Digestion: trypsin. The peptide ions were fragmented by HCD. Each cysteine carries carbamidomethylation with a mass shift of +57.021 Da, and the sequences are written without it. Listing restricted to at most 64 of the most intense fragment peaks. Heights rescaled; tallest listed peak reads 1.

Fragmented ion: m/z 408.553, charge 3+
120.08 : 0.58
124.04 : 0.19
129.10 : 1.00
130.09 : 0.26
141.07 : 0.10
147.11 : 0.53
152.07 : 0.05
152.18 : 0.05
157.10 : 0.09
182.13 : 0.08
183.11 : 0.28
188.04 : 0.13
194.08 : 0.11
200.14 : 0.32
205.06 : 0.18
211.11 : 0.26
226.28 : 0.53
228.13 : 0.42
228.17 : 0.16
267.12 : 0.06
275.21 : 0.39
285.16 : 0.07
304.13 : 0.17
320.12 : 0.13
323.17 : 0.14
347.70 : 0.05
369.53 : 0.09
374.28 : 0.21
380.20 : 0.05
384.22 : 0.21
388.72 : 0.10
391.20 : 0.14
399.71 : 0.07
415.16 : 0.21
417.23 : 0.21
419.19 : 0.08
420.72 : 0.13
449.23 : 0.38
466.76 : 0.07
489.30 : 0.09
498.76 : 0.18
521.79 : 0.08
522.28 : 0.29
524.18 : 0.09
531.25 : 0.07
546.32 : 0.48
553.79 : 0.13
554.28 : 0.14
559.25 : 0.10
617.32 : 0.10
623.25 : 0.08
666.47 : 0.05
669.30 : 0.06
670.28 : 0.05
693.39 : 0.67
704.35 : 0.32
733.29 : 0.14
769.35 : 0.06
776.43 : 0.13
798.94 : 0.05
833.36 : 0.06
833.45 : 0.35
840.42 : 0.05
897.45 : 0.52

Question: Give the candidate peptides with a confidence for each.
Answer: VQVGM[Oxidation]FGDVKK (prob. 99%)

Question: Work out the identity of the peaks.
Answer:
imm F 120.08
y(1)-H2O 129.10
y(1)-NH3 130.09
y(1) 147.11
internal VG 157.10
a(2) 200.14
internal GM[Oxidation] 205.06
b(2)-NH3 211.11
b(2) 228.13
internal VK 228.17
y(2) 275.21
internal QVG 285.16
internal VGM[Oxidation] 304.13
internal FGD 320.12
y(3) 374.28
b(4) 384.22
y(7)-CH4SO^2 388.72
y(8)-CH4SO^2 417.23
internal FGDV 419.19
y(7)^2 420.72
y(8)^2 449.23
y(9)-CH4SO^2 466.76
y(4) 489.30
y(9)^2 498.76
b(5) 531.25
y(5) 546.32
y(10)-H2O^2 553.79
y(10)-NH3^2 554.28
y(6) 693.39
y(7)-CH4SO 776.43
y(8)-CH4SO 833.45
y(7) 840.42
y(8) 897.45

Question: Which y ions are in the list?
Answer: y1, y2, y3, y4, y5, y6, y7, y8 and y9.

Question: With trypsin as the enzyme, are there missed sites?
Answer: 1, on the C-terminal side of K10.